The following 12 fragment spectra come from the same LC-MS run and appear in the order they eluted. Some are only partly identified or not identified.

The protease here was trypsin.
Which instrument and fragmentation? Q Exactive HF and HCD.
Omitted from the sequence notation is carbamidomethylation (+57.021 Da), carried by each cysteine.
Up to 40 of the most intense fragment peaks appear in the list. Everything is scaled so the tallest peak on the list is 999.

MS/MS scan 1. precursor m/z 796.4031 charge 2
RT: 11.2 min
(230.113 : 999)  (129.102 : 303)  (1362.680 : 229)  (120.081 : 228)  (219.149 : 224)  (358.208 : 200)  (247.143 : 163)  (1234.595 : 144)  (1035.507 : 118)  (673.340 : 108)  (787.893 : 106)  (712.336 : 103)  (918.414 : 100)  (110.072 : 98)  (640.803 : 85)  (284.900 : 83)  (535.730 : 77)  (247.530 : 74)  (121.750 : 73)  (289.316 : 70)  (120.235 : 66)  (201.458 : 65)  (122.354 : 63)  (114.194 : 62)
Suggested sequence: VFAGAEHSHVAQKPN [85%] or something else [15%]
Cleavage: one end was not made by the enzyme
Fragment assignments: 230.113 is y2 | 358.208 is y3 | 673.340 is y13++ | 247.143 is b2 | 712.336 is b7 | 1035.507 is b10 | 1234.595 is b12 | 1362.680 is b13 | 918.414 is b9-H2O | 219.149 is a2 | 787.893 is p-NH3++ | 110.072 is immonium H | 120.081 is immonium F

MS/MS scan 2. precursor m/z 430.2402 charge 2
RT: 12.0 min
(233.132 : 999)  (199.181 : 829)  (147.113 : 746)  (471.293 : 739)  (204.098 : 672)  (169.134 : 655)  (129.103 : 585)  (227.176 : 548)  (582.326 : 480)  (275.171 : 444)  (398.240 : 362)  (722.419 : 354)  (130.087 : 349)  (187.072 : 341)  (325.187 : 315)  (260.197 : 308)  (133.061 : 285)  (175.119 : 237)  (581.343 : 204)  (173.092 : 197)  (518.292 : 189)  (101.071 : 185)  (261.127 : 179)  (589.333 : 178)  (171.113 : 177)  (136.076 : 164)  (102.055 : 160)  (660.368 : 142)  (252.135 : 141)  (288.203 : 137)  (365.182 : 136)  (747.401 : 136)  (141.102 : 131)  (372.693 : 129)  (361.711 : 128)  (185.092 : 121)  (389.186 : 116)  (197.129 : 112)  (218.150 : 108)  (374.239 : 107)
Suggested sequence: M[+15.9949]IQPVGAK [99%]
Cleavage: one end was not made by the enzyme
Fragment assignments: 147.113 is y1 | 218.150 is y2 | 275.171 is y3 | 374.239 is y4 | 471.293 is y5 | 261.127 is b2 | 389.186 is b3 | 129.103 is y1-H2O | 130.087 is y1-NH3 | 582.326 is y6-NH3 | 197.129 is b2-CH4SO | 325.187 is b3-CH4SO | 233.132 is a2 | 398.240 is p-CH4SO++ | 101.071 is immonium Q

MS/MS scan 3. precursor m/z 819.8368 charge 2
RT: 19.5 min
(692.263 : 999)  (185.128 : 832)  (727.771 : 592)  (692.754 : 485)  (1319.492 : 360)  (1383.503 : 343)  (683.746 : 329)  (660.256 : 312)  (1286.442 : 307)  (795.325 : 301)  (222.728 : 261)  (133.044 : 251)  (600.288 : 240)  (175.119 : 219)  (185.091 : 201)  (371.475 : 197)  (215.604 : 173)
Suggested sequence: IAAPSCDEM[+15.9949]GNMNGR [55%] or IAAPSCDEMGNM[+15.9949]NGR [35%]
The site of the modification is ambiguous.
Fragment assignments (best match): 175.119 is y1 | 795.325 is y7 | 1286.442 is y11 | 1383.503 is y12 | 692.263 is y12++ | 727.771 is y13++ | 185.128 is b2 | 600.288 is b6 | 660.256 is y12-CH4SO++ | 683.746 is y12-NH3++ | 185.091 is internal PS | 133.044 is immonium C(cam)

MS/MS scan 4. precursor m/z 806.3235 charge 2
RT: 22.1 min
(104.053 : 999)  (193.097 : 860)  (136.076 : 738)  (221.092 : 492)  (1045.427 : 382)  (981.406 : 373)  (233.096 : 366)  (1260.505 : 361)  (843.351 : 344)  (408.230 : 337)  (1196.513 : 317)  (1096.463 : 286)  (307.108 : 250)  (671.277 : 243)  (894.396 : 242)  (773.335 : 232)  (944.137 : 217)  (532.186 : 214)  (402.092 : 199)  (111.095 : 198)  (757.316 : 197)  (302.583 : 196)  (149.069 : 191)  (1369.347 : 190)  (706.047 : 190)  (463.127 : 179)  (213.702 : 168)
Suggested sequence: GYMTNSDATYDAM[+15.9949]R [85%] or something else [15%]
Fragment assignments: 671.277 is y5 | 843.351 is y7 | 1045.427 is y9 | 1260.505 is y11 | 221.092 is b2 | 1196.513 is y11-CH4SO | 193.097 is a2 | 233.096 is internal MT | 104.053 is immonium M | 136.076 is immonium Y

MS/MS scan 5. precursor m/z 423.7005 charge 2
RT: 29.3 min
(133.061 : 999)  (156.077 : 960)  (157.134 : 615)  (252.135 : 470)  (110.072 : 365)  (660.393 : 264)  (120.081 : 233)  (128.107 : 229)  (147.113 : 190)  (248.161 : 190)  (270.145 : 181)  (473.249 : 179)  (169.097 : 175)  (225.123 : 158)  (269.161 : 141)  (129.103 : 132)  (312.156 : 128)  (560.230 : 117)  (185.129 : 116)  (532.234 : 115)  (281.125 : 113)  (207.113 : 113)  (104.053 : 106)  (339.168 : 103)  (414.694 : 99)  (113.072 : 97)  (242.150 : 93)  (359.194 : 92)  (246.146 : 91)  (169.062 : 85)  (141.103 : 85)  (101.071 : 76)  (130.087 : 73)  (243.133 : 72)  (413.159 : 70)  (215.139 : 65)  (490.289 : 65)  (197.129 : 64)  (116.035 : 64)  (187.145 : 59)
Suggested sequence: QGGMGFIH [70%] or something else [30%]
Fragment assignments: 156.077 is y1 | 269.161 is y2 | 473.249 is y4 | 169.062 is b2-NH3 | 413.159 is b5-H2O | 560.230 is b6-H2O | 101.071 is a1 | 414.694 is p-H2O++ | 104.053 is immonium M | 110.072 is immonium H | 120.081 is immonium F

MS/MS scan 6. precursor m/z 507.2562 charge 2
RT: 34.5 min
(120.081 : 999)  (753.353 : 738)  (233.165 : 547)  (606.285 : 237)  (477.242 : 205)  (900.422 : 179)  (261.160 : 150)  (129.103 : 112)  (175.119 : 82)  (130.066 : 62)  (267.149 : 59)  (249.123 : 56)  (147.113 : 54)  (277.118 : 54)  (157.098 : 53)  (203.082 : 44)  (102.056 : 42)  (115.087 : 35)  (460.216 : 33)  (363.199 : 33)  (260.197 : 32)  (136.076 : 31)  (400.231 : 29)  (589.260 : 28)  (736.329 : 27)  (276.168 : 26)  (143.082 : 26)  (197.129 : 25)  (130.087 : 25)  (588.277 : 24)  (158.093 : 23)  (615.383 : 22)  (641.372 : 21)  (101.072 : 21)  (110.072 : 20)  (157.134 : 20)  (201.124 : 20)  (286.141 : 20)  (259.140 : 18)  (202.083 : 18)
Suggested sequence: LFFENSTR [99%]
Cleavage: one end was not made by the enzyme
Fragment assignments: 175.119 is y1 | 276.168 is y2 | 363.199 is y3 | 477.242 is y4 | 606.285 is y5 | 753.353 is y6 | 900.422 is y7 | 261.160 is b2 | 158.093 is y1-NH3 | 259.140 is y2-NH3 | 460.216 is y4-NH3 | 588.277 is y5-H2O | 589.260 is y5-NH3 | 736.329 is y6-NH3 | 233.165 is a2 | 202.083 is internal NS | 249.123 is internal FE-CO | 277.118 is internal FE | 102.056 is immonium E | 120.081 is immonium F

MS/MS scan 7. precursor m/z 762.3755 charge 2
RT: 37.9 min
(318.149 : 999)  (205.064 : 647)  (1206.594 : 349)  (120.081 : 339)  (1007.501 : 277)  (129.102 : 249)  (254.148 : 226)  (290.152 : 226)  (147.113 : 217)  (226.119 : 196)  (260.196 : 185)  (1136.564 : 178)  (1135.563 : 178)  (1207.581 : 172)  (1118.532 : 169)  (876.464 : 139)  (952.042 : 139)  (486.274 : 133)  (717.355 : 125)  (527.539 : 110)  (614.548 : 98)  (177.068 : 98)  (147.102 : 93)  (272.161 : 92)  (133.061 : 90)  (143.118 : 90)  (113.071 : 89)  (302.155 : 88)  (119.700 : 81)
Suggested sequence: M[+15.9949]GLAQMTEDATVIK [99%]
Cleavage: one end was not made by the enzyme
Fragment assignments: 147.113 is y1 | 260.196 is y2 | 876.464 is y8 | 1007.501 is y9 | 1135.563 is y10 | 1206.594 is y11 | 205.064 is b2 | 318.149 is b3 | 129.102 is y1-H2O | 1118.532 is y10-NH3 | 254.148 is b3-CH4SO | 177.068 is a2 | 290.152 is a3 | 272.161 is internal ATV | 1136.564 is y10 isotope

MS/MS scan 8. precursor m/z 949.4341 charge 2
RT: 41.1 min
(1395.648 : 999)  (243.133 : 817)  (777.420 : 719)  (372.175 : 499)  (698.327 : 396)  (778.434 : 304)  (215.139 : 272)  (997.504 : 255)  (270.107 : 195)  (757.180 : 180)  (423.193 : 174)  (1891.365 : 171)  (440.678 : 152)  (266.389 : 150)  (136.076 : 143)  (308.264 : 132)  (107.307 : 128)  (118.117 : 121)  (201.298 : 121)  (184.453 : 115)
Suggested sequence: LEEMPGDEGYPAYLASR [90%]
Fragment assignments: 777.420 is y7 | 997.504 is y9 | 1395.648 is y13 | 698.327 is y13++ | 243.133 is b2 | 372.175 is b3 | 215.139 is a2 | 270.107 is internal PGD | 136.076 is immonium Y

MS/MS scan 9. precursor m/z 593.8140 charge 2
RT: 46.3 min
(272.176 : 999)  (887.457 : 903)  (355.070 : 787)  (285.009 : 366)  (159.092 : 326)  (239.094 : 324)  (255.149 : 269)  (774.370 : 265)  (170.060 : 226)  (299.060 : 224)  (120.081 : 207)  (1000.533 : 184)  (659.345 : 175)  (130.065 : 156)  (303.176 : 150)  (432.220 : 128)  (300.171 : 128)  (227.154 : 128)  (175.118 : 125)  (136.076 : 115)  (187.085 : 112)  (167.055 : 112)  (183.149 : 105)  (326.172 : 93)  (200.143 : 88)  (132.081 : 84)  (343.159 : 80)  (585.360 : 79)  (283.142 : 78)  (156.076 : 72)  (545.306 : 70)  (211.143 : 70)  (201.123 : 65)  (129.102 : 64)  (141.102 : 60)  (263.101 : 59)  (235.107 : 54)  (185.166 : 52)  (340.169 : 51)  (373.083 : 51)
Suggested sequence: WILDNVE[+14.0157]GAR [55%] or something else [45%]
Fragment assignments: 175.118 is y1 | 303.176 is y3 | 545.306 is y5 | 659.345 is y6 | 774.370 is y7 | 887.457 is y8 | 1000.533 is y9 | 300.171 is b2 | 272.176 is a2 | 343.159 is internal LDN | 159.092 is immonium W

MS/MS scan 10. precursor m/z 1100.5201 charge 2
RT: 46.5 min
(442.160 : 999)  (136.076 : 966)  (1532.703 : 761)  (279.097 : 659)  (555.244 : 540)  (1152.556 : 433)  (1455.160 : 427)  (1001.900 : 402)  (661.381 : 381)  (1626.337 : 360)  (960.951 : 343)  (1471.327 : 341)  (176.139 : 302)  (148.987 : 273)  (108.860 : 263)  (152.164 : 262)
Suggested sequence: DYYLISDGAITNIDENQQK [60%] or something else [40%]
Fragment assignments: 1532.703 is y14 | 279.097 is b2 | 442.160 is b3 | 555.244 is b4 | 136.076 is immonium Y

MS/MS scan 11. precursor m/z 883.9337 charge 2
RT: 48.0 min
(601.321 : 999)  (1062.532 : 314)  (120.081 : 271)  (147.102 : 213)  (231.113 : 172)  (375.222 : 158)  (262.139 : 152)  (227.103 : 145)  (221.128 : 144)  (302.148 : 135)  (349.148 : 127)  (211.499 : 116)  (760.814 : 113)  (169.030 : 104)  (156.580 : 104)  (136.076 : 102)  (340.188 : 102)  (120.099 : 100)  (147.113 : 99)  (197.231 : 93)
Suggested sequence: FTADGNVANYIPELDK [90%]
Fragment assignments: 147.113 is y1 | 262.139 is y2 | 375.222 is y3 | 601.321 is y5 | 1062.532 is y9 | 231.113 is b2-H2O | 302.148 is b3-H2O | 221.128 is a2 | 227.103 is internal PE | 340.188 is internal IPE | 349.148 is internal ANY | 120.081 is immonium F | 136.076 is immonium Y

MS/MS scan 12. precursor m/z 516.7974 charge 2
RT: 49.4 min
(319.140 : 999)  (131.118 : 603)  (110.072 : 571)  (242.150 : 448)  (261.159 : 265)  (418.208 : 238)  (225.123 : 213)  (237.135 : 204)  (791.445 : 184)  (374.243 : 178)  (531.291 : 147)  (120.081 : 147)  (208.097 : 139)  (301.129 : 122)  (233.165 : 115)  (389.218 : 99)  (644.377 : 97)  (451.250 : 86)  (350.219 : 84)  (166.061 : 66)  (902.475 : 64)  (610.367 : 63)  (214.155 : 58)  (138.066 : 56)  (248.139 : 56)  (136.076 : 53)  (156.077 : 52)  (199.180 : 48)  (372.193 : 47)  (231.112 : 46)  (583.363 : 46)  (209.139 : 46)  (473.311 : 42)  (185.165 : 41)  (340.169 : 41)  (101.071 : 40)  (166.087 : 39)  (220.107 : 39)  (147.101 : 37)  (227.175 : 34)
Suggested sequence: IQFIIVHY [99%]
Cleavage: one end was not made by the enzyme
Fragment assignments: 319.140 is y2 | 418.208 is y3 | 531.291 is y4 | 644.377 is y5 | 791.445 is y6 | 242.150 is b2 | 389.218 is b3 | 301.129 is y2-H2O | 902.475 is y7-NH3 | 225.123 is b2-NH3 | 372.193 is b3-NH3 | 214.155 is a2 | 199.180 is internal II-CO | 209.139 is internal VH-CO | 227.175 is internal II | 233.165 is internal FI-CO | 237.135 is internal VH | 261.159 is internal FI | 350.219 is internal IVH | 374.243 is internal FII | 473.311 is internal FIIV | 101.071 is immonium Q | 110.072 is immonium H | 120.081 is immonium F | 136.076 is immonium Y